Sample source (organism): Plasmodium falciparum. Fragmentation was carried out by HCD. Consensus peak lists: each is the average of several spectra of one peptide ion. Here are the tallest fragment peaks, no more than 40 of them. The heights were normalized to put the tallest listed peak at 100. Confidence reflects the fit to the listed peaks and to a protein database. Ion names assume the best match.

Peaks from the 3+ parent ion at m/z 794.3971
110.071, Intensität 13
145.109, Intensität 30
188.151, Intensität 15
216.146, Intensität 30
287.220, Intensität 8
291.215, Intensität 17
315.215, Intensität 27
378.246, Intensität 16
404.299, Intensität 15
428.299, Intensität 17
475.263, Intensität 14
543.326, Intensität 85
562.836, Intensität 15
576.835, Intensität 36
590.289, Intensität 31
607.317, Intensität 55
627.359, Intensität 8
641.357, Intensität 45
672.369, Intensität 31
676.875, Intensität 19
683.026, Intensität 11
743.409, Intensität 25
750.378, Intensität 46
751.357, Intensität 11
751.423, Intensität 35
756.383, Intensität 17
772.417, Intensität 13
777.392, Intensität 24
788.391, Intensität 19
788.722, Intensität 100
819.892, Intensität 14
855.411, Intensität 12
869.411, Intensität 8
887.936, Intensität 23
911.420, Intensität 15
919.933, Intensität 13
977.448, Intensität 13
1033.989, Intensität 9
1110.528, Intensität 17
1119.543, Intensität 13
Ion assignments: y4 (607.317), y6 (869.411), y10++ (751.357), y11++ (819.892), y12++ (855.411), y13++ (919.933), y14++ (977.448), y15++ (1033.989), b1 (216.146), b2 (315.215), b3 (428.299), b4 (543.326), b5 (672.369), b6 (743.409), b8++ (576.835), b9++ (641.357), b10++ (676.875), b13++ (887.936), y4-NH3 (590.289), y13-NH3++ (911.420), a1 (188.151), a2 (287.220), precursor-H2O+++ (788.391), precursor-NH3+++ (788.722), internal-DK(+144.10)S (475.263), H immonium (110.071), cleaved tag (145.109)
Shortlist:
* (+144.10)-AVLDEAHK(+144.10)EAC(+57.02)FDK(+144.10)SDN (very strong)
Formula: C93[13C]9H161N26[15N]3O34S
Theoretical neutral mass: 2380.1694 Da
Share of listed intensity explained: 74%
Bond coverage: 12 of 16
Order not shown by the fragments: F12-D13, K14-N17